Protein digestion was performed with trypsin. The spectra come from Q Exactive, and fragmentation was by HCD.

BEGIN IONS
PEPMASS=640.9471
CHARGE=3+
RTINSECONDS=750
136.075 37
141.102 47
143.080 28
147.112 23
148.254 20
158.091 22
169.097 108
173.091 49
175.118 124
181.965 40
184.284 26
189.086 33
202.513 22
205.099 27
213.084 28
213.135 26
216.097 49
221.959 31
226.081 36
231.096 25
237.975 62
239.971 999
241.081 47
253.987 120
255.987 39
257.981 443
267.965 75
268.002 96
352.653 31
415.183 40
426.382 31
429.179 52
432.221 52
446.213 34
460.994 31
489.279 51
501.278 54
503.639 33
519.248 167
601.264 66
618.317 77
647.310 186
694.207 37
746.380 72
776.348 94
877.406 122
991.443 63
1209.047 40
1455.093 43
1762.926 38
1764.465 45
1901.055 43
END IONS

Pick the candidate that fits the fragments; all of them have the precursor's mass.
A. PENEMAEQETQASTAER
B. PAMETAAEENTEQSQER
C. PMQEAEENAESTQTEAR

Option B, PAMETAAEENTEQSQER.

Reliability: 99%
Assigned peaks: [(175.12, "y1 +R"), (432.22, "y3 +QE"), (519.25, "y4 +S"), (647.31, "y5 +Q"), (776.35, "y6 +E"), (877.41, "y7 +T"), (991.44, "y8 +N"), (169.10, "b2 +PA"), (429.18, "b4 +ME"), (601.26, "b6 +TA"), (158.09, "y1-NH3"), (141.10, "a2")]